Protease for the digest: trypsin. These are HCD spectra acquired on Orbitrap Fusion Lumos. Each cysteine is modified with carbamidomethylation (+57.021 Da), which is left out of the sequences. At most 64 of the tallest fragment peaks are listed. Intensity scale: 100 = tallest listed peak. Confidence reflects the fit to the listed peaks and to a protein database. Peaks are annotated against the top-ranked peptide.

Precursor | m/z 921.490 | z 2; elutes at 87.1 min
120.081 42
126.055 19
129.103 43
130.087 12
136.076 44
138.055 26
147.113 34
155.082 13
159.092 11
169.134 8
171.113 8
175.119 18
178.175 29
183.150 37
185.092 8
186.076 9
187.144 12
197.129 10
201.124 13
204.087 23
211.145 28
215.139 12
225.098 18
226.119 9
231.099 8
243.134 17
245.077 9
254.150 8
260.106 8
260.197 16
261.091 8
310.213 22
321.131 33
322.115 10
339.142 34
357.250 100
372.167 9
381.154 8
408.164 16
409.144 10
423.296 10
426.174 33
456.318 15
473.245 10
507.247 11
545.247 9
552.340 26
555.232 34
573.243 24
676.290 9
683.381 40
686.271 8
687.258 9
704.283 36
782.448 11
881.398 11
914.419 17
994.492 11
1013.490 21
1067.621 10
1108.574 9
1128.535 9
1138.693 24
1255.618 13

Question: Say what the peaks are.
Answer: y1 at 147.113, y2 at 260.197, y3 at 357.250, y4 at 456.318, y10 at 1138.693, b3 at 339.142, b4 at 426.174, b5 at 573.243, b6 at 704.283, b8 at 914.419, b9 at 1013.490, b9++ at 507.247, b11 at 1255.618, y1-H2O at 129.103, y1-NH3 at 130.087, b3-H2O at 321.131, b3-NH3 at 322.115, b4-H2O at 408.164, b4-NH3 at 409.144, b5-H2O at 555.232, b6-H2O at 686.271, b6-NH3 at 687.258, a5 at 545.247, a6 at 676.290, internal-VP-CO at 169.134, internal-PI-CO at 183.150, internal-VP at 197.129, internal-PI at 211.145, internal-LE-CO at 215.139, internal-HS at 225.098, internal-LE at 243.134, internal-EM at 261.091, internal-PIV at 310.213, internal-HSF at 372.167, internal-PIVL at 423.296, internal-VLEM at 473.245, internal-PIVLE at 552.340, internal-PIVLEM at 683.381, immonium F at 120.081

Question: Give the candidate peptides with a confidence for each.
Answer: SNHSFMPIVLEMVPLK
Confidence: very strong, 99%

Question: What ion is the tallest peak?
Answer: m/z: 357.250 | Ion: y3 | Description: the last 3 residues (PLK), charge 1+

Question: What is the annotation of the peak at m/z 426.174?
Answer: The m/z 426.174 peak is b4, meaning the first 4 residues (SNHS), charge 1+.

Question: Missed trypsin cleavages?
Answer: Count: 0.